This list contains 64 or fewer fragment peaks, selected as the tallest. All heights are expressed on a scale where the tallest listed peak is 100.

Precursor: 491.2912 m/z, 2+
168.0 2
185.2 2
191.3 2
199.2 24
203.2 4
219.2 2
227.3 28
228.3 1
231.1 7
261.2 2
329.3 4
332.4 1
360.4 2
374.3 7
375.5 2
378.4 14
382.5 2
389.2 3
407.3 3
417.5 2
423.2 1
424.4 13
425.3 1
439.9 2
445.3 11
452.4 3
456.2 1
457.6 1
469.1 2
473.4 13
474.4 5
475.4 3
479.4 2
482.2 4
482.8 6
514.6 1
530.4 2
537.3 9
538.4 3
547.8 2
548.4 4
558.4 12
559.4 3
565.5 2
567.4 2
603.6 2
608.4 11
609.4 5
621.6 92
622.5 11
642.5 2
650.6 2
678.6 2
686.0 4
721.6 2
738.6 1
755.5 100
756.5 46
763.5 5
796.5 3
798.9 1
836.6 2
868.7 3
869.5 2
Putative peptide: LLFALYNK (0.99)
Modifications: none
Elemental formula: C49H76N10O11
Share of listed intensity explained: 57%
Bond coverage: 5 of 7
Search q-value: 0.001
Observed mass: 980.568 Da
Residues whose order the peaks leave open: Y6-K8
Fragment annotation:
y3 424.4
y4 537.3
y5 608.4
y6 755.5
y6(2+) 378.4
y7 868.7
b2 227.3
b3 374.3
b4 445.3
b5 558.4
y3-NH3 407.3
a2 199.2
a5 530.4
b3 13C 375.5
y3 13C 425.3
y4 13C 538.4
b5 13C 559.4
y5 13C 609.4
y6 13C 756.5
y7 13C 869.5

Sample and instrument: Organisms in this study: Bathymodiolus thermophilus and Bathymodiolus azoricus. Sample details: material: gill tissue. Enzyme: trypsin. Fragments were measured at unit resolution, so match them within 0.5 m/z.